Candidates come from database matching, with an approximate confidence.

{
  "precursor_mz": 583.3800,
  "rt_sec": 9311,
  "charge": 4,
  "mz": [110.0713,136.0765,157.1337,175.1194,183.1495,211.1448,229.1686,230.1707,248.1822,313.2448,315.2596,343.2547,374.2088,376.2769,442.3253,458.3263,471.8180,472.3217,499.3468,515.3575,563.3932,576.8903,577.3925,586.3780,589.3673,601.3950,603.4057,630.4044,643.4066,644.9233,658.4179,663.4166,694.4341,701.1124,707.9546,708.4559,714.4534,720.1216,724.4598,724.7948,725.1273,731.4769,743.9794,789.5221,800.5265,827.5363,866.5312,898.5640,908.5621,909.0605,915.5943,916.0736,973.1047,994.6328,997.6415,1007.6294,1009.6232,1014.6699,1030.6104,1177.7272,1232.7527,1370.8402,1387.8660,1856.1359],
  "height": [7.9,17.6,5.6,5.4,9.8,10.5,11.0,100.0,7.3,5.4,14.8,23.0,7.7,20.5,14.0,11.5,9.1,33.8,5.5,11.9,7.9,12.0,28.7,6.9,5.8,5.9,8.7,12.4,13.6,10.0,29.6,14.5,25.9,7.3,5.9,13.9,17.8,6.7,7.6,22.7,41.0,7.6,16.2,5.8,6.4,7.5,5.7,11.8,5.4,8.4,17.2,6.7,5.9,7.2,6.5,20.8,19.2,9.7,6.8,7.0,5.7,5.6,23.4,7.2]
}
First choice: [+229.1629]-IVGSK[+229.1629]PLYVALAQRK[+229.1629]
Confidence: high, 99%
Competing matches: none in contention
Molecular formula: C100[13C]12H191N24[15N]3O25
Explained intensity: 62%
From protein: Polyadenylate-binding protein (Pabpc4, Q6PHQ9)
Location: 357-371
Order not shown by the fragments: P6-L7, A12-R14
Annotation:
  230.1707 whole tag
  472.3217 b5(2+)
  577.3925 b7(2+)
  694.4341 y10(2+)
  1387.8660 y10
  343.2547 b1
  376.2769 y1
  714.4534 y4-NH3
  136.0765 imm Y
  915.5943 y6
  743.9794 b10(2+)
  315.2596 a1
  663.4166 y14(3+)
  442.3253 b2
  708.4559 b9(2+)
  643.4066 y3-NH3
  630.4044 y13(3+)
  515.3575 y2-NH3
  898.5640 y6-NH3
  211.1448 internal PL
  183.1495 internal PL-CO
  1014.6699 y7
  374.2088 internal PLY
  731.4769 y4
  827.5363 y5-NH3
  994.6328 y14(2+)
  1177.7272 y8
  586.3780 b4
  997.6415 y7-NH3
  800.5265 b11(2+)
  589.3673 y8(2+)
  1370.8402 y10-NH3
  499.3468 b3

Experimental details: Derived from Mus musculus. The study asks how a stem-loop in the 5' UTR of mouse Hoxa9 mRNA recruits ribosomes through rRNA expansion segment ES9S. RNA-protein complexes were pulled down with 4xS1m-aptamer fusion RNAs (Hoxa9 elements P3 and P4 in C3H/10T1/2 cell lysate; Hoxa9 IRES180 and an unrelated viral IRES in E11.5 embryo lysate) against an aptamer-only control, and quantified by TMT 6plex. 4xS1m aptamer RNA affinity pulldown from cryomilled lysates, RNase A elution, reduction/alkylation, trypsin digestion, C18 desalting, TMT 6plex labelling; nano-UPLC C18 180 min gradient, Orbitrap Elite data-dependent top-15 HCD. Recorded for this sample: strain: C3H/10T1/2; material: cell lysate; extract: 4xS1m aptamer RNA pulldown, RNase A eluate. Digested with trypsin. For these measurements the instrument was LTQ Orbitrap Elite and fragmentation was done by HCD.